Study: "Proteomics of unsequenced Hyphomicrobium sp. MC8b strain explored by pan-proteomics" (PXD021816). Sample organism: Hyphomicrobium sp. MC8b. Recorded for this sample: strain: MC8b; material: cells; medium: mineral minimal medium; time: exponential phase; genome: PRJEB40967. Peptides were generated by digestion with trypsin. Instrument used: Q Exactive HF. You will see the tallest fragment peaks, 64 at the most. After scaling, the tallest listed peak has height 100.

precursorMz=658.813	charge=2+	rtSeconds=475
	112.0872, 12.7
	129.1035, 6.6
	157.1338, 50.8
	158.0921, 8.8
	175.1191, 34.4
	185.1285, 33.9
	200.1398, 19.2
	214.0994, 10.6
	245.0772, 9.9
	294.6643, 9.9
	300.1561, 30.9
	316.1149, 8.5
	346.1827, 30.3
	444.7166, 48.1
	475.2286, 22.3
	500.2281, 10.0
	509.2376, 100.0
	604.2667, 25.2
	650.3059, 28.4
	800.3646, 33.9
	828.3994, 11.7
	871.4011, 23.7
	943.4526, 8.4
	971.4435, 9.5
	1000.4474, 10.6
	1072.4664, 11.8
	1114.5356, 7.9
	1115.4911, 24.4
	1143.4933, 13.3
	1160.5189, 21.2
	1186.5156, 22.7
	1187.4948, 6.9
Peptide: LADEAGREENGR (very high, 99%)
Elemental formula: C51H85N19O22
Intensity explained: 80%
Source protein: Energy-dependent translational throttle protein EttA (ettA, A0A1I7NWI9)
Residues: 293-304
Precursor neutral mass: 1315.611 Da
What each peak is: 509.2376 (y9^2), 157.1338 (a2), 444.7166 (y8^2), 175.1191 (y1), 185.1285 (b2), 800.3646 (y7-NH3), 300.1561 (b3), 346.1827 (y3), 650.3059 (p-NH3^2), 604.2667 (y5), 871.4011 (y8-NH3), 1186.5156 (y11-NH3), 475.2286 (y4), 112.0872 (imm. R-NH3), 1000.4474 (y9-NH3), 500.2281 (b5), 245.0772 (DE internal), 971.4435 (b9), 158.0921 (y1-NH3), 316.1149 (ADE internal), 943.4526 (a9)